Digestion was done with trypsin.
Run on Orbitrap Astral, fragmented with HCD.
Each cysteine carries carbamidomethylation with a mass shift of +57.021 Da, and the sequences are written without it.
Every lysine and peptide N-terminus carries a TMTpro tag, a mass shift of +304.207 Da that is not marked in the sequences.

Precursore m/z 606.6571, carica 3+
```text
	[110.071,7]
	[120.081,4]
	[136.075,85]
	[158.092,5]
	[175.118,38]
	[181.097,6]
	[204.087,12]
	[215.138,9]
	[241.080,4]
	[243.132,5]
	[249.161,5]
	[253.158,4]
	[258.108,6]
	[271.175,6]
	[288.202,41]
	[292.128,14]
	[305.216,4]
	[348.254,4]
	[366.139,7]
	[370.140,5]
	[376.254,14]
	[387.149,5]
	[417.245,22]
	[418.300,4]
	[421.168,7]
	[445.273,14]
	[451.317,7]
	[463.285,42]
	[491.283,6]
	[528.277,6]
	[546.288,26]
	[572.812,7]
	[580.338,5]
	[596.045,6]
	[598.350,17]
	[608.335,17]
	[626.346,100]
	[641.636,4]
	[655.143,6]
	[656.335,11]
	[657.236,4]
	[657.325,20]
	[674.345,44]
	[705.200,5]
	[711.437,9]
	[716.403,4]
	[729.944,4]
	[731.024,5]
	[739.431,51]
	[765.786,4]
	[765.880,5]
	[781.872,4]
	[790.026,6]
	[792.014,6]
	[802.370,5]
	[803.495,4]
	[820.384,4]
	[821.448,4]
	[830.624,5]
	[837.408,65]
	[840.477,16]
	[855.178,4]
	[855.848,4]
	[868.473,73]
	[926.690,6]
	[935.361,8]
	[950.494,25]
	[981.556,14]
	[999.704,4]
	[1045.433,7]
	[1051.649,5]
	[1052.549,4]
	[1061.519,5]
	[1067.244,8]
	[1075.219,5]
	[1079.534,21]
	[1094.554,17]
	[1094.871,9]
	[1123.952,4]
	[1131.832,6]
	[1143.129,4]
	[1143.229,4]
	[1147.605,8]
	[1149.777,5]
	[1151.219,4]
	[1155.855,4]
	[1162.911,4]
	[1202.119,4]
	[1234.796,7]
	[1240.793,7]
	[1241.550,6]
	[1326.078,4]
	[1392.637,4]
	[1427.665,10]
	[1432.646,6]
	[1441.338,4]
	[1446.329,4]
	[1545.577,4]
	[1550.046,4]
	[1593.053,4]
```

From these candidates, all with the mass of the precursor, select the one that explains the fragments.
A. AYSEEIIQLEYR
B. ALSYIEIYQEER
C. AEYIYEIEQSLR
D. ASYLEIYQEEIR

It is D, ASYLEIYQEEIR. In terms of matched b and y ions, the counts are 4 for A, 6 for B, 3 for C and 14 for D.

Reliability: 0.99
Labelled peaks: {"626.346": "b3", "136.075": "Y immonium", "868.473": "b5", "837.408": "y6", "739.431": "b4", "674.345": "y5", "463.285": "b2", "288.202": "y2", "175.118": "y1", "546.288": "y4", "950.494": "y7", "417.245": "y3", "1079.534": "y8", "657.325": "y5-NH3", "608.335": "b3-H2O", "598.350": "a3", "840.477": "a5", "376.254": "b1", "445.273": "b2-H2O", "292.128": "int(YQ)", "981.556": "b6", "656.335": "y5-H2O", "215.138": "int(LE-CO)", "711.437": "a4", "421.168": "int(YQE)", "271.175": "y2-NH3", "528.277": "y4-H2O", "258.108": "int(QE)", "158.092": "y1-NH3", "387.149": "int(QEE)", "243.132": "int(LE)", "1061.519": "y8-H2O", "348.254": "a1", "305.216": "whole tag", "820.384": "y6-NH3"}